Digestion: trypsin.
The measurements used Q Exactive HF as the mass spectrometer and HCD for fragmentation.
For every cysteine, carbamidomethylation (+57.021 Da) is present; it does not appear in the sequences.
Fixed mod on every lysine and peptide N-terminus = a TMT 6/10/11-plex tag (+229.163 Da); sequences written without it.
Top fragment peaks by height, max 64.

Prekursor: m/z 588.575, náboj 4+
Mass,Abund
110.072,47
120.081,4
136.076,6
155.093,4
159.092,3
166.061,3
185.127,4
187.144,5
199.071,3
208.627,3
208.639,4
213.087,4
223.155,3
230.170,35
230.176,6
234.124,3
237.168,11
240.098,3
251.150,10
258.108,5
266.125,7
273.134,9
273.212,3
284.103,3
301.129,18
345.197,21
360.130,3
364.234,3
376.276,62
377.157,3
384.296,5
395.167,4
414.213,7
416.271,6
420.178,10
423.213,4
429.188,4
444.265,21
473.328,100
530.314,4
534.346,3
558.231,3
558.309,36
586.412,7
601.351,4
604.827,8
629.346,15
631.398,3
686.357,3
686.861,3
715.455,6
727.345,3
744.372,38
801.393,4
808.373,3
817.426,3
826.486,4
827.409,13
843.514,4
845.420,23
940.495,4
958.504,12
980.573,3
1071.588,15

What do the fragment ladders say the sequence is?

A neutral mass of 2350.271 Da follows from the precursor at m/z 588.575 with charge 4+.

Beginning at water plus a proton (19.018), read the y ions from the C-terminus:
y1 376.276: +357.258 = K(+229.16)
y2 473.328: +97.052 = P
y3 586.412: +113.084 = L/I
y4 715.455: +129.043 = E
y5 843.514: +128.059 = Q
y6 980.573: +137.059 = H
Step from the last y ion to MH+: 1370.71 = an unresolved gap

In the b series, reading runs from the N-terminus and begins at a proton (1.007):
b1 345.197: +344.190 = D with the terminal +229.16
b2 444.265: +99.068 = V
b3 558.309: +114.044 = N
b4 629.346: +71.037 = A
b5 744.372: +115.026 = D
b6 845.420: +101.048 = T
b7 958.504: +113.084 = L/I
b8 1071.588: +113.084 = L/I

b 1071.588 plus y 980.573 differs from the neutral mass plus two protons by 300.12 = a gap that may be H + Y, or N + W (this step gives no order)

Together the steps give DVNADTLL<gap 300.12>HQELPK, with each open stretch written as its mass. I and L are not distinguished.

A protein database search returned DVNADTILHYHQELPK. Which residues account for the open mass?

300.12 = HY (calculated 300.122)
Its calculated mass is 2350.269 Da, and the precursor gives 2350.271.

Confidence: 99%
Peak labels: 110.07 H immonium; 136.08 Y immonium; 223.16 internal-LH-CO; 230.17 whole tag; 237.17 y2++; 240.10 internal-QE-H2O; 251.15 internal-LH; 258.11 internal-QE; 266.13 internal-HQ; 273.13 internal-HY-CO; 301.13 internal-HY; 345.20 b1; 364.23 internal-ILH; 376.28 y1; 377.16 internal-HQE-H2O; 395.17 internal-HQE; 414.21 internal-LHY; 416.27 a2; 429.19 internal-YHQ; 444.27 b2; 473.33 y2; 530.31 a3; 558.23 internal-YHQE; 558.31 b3; 586.41 y3; 601.35 a4; 604.83 b9++; 629.35 b4; 686.36 b10++; 686.86 b10++ iso1; 715.46 y4; 727.35 b5-NH3; 744.37 b5; 817.43 a6; 826.49 y5-NH3; 827.41 b6-H2O; 843.51 y5; 845.42 b6; 940.50 b7-H2O; 958.50 b7; 980.57 y6; 1071.59 b8